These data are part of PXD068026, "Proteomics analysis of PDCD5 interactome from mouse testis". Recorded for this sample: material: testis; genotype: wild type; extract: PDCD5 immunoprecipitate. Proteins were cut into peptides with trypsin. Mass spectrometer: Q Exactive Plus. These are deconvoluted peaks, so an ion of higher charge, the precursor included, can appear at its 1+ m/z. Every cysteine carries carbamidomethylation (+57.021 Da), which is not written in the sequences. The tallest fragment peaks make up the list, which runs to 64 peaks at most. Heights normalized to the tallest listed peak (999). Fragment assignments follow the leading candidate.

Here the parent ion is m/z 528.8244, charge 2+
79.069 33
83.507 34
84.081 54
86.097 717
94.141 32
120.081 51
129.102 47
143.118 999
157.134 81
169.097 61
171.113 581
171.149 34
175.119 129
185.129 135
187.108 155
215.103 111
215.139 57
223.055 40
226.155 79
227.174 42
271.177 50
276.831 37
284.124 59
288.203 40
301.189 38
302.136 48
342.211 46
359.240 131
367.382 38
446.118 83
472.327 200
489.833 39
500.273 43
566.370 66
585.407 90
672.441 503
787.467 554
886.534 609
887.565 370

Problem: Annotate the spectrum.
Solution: 175.12 = y_1 +R, 288.20 = y_2 +I, 359.24 = y_3 +A, 472.33 = y_4 +L, 585.41 = y_5 +I, 672.44 = y_6 +S, 787.47 = y_7 +D, 886.53 = y_8 +V, 171.11 = b_2 +AV, 271.18 = y_2-NH3, 342.21 = y_3-NH3, 143.12 = a_2, 157.13 = int. LA-CO, 185.13 = int. LA, 187.11 = int. VD-CO, 215.10 = int. VD, 227.17 = int. IL, 284.12 = int. VDS-H2O, 302.14 = int. VDS, 86.10 = imm L/I

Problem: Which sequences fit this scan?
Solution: AVVDSILAIR [99%]

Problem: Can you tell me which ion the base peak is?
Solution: Peak m/z 143.118 -> a_2: the first 2 residues (AV), charge 1+, minus CO.

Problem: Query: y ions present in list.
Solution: y1, y2, y3, y4, y5, y6, y7 and y8.

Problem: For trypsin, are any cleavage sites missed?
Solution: Missed sites: 0.